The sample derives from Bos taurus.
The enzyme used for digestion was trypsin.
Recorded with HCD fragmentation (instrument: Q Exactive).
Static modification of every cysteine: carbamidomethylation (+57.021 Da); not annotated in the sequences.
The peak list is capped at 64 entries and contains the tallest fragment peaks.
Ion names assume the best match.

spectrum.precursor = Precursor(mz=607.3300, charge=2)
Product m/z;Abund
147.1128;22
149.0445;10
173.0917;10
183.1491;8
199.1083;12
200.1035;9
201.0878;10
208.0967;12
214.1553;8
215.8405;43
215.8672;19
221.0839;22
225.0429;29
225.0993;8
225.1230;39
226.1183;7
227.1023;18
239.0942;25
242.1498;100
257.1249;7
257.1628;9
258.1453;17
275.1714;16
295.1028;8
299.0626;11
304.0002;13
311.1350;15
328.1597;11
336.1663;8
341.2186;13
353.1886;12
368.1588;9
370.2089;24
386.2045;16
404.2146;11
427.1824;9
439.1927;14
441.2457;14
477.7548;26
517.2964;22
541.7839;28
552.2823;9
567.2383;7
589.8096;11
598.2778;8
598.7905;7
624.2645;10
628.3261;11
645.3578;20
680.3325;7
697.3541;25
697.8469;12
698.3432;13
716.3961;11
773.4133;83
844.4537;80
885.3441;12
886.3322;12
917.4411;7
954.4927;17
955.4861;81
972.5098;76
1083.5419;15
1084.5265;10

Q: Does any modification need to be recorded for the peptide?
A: No.

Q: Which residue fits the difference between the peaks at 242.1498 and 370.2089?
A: The residue mass of glutamine (Q) is 128.0586, which matches the gap of 128.0591.

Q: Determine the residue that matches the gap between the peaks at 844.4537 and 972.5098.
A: Delta = 128.0561; match: glutamine (Q) (residue mass 128.0586).

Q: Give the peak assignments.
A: 147.1128 -> y1 +K, 275.1714 -> y2 +Q, 404.2146 -> y3 +E, 517.2964 -> y4 +L, 645.3578 -> y5 +Q, 716.3961 -> y6 +A, 773.4133 -> y7 +G, 844.4537 -> y8 +A, 972.5098 -> y9 +Q, 242.1498 -> b2 +LQ, 370.2089 -> b3 +Q, 441.2457 -> b4 +A, 257.1628 -> y2-18, 258.1453 -> y2-17, 386.2045 -> y3-18, 628.3261 -> y5-17, 954.4927 -> y9-18, 955.4861 -> y9-17, 477.7548 -> y9-18(2+), 1083.5419 -> y10-17, 541.7839 -> y10-18(2+), 225.1230 -> b2-17, 552.2823 -> b6-17, 680.3325 -> b7-17, 214.1553 -> a2, 200.1035 -> int. QA, 257.1249 -> int. QQ, 328.1597 -> int. QQA

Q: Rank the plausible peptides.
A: LQQAGAQLEQK, probability 0.99